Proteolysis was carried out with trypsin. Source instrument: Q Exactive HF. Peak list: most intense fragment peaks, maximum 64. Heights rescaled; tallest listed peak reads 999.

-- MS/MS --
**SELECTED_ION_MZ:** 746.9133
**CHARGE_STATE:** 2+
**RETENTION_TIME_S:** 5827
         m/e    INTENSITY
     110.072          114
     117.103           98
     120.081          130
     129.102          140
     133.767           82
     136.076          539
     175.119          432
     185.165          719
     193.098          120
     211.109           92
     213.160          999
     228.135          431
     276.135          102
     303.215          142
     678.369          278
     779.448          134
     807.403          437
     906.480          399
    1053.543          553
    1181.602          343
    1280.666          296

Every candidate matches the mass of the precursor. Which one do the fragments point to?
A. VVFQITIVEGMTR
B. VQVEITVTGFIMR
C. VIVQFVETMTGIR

Option C.

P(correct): 99%
Fragment annotation:
- 175.119: y1
- 678.369: y6
- 807.403: y7
- 906.480: y8
- 1053.543: y9
- 1181.602: y10
- 1280.666: y11
- 213.160: b2
- 185.165: a2
- 228.135: int(VQ)
- 276.135: int(QF)
- 120.081: Imm-F